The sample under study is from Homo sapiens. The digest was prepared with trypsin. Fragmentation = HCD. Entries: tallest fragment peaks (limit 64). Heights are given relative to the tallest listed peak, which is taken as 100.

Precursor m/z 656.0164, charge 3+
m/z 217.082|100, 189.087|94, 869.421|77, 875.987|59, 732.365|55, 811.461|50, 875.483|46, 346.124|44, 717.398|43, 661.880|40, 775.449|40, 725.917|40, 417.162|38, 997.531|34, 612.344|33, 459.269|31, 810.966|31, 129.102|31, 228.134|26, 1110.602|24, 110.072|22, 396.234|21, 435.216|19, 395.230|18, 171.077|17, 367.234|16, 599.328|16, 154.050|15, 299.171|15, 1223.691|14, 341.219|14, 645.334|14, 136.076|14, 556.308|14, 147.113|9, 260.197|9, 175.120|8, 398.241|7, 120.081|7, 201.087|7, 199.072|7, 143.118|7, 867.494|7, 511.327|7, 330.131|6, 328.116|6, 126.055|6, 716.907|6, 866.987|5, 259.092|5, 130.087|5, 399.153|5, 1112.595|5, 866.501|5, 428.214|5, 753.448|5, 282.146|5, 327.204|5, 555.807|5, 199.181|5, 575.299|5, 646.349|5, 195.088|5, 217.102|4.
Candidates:
1. SEEAVQVLIKHSADVNAR - low, 50%
2. SEEAVQVLLKHSADVNAR - low, 50%
Precursor neutral mass: 1965.027 Da
Peak annotations for the leading candidate: 110.072 [immonium H], 175.120 [y1], 189.087 [a2], 199.072 [b2-H2O], 201.087 [int(EA)], 217.082 [b2], 228.134 [int(VQ)], 259.092 [int(EE)], 299.171 [int(AVQ)], 327.204 [int(VQV)], 328.116 [b3-H2O], 330.131 [int(EEA)], 341.219 [int(QVL)], 346.124 [b3], 398.241 [int(AVQV)], 399.153 [b4-H2O], 417.162 [b4], 428.214 [int(EAVQ)], 435.216 [y8²⁺], 459.269 [y4], 555.807 [y10²⁺], 612.344 [y11²⁺], 645.334 [y6], 661.880 [y12²⁺], 716.907 [y13-H2O²⁺], 717.398 [y13-NH3²⁺], 725.917 [y13²⁺], 732.365 [y7], 775.449 [y14²⁺], 810.966 [y15²⁺], 811.461 [y15²⁺ isotope], 869.421 [y8], 875.483 [y16²⁺], 875.987 [y16²⁺ isotope], 997.531 [y9], 1110.602 [y10], 1223.691 [y11]